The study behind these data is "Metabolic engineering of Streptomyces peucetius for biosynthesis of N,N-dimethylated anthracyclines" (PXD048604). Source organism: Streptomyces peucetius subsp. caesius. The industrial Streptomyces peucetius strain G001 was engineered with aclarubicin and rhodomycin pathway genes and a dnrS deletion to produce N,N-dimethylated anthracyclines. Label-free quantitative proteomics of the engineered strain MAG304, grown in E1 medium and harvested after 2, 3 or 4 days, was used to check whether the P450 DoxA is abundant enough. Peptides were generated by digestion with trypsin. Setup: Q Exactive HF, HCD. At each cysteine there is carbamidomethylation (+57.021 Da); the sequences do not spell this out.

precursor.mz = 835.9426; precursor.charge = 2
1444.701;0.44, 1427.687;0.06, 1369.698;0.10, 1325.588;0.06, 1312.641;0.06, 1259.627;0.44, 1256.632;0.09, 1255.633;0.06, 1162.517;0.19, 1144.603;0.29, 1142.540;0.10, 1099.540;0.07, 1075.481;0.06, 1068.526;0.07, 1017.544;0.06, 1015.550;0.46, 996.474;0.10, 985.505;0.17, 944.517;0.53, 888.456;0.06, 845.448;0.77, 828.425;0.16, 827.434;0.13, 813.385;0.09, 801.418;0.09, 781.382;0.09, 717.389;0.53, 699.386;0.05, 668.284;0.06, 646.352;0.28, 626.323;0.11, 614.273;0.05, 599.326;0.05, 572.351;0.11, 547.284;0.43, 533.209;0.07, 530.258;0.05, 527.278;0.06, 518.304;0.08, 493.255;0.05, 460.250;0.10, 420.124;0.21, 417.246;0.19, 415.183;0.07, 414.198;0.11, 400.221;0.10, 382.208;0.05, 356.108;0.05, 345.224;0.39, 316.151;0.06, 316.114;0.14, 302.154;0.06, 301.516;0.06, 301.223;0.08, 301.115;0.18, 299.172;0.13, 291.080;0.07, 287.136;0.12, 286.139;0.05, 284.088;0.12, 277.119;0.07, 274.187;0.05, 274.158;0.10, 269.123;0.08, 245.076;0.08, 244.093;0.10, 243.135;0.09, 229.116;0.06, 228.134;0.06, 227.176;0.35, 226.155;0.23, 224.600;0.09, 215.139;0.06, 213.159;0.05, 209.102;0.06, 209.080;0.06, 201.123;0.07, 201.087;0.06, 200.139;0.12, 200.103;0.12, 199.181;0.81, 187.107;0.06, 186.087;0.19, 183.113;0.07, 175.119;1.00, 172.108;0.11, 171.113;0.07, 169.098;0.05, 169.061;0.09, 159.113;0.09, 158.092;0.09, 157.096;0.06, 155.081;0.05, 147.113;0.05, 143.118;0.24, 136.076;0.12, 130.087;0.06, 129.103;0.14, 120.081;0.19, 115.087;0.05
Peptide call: LIGQDEAVQAVSDAVR (0.99)
Modifications: none
Calculated monoisotopic mass: 1669.8635 Da
Precursor mass error: +4.3 ppm
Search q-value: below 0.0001
Neutral mass: 1669.871 Da
Order taken from the database: G3-Q4
Peak assignments:
| m/z | ion |
|---|---|
| 143.12 | int. IG-CO |
| 158.09 | y1-NH3 |
| 159.11 | int. VS-CO |
| 169.10 | int. VS-H2O |
| 171.11 | int. IG |
| 172.11 | int. QA-CO |
| 175.12 | y1 |
| 186.09 | int. GQ |
| 187.11 | int. VS |
| 199.18 | a2 |
| 200.10 | int. QA |
| 200.14 | int. VQ-CO |
| 201.09 | int. EA |
| 227.18 | b2 |
| 228.13 | int. VQ |
| 244.09 | int. QD |
| 245.08 | int. DE |
| 274.19 | y2 |
| 286.14 | int. DAV |
| 299.17 | int. IGQ |
| 301.12 | int. GQD |
| 316.11 | int. DEA |
| 345.22 | y3 |
| 414.20 | int. IGQD |
| 415.18 | int. DEAV |
| 460.25 | y4 |
| 527.28 | b5 |
| 530.26 | y5-NH3 |
| 547.28 | y5 |
| 646.35 | y6 |
| 699.39 | y7-H2O |
| 717.39 | y7 |
| 827.43 | p-NH3++ |
| 828.43 | y8-NH3 |
| 845.45 | y8 |
| 944.52 | y9 |
| 1015.55 | y10 |
| 1144.60 | y11 |
| 1259.63 | y12 |
| 1427.69 | y14-NH3 |
| 1444.70 | y14 |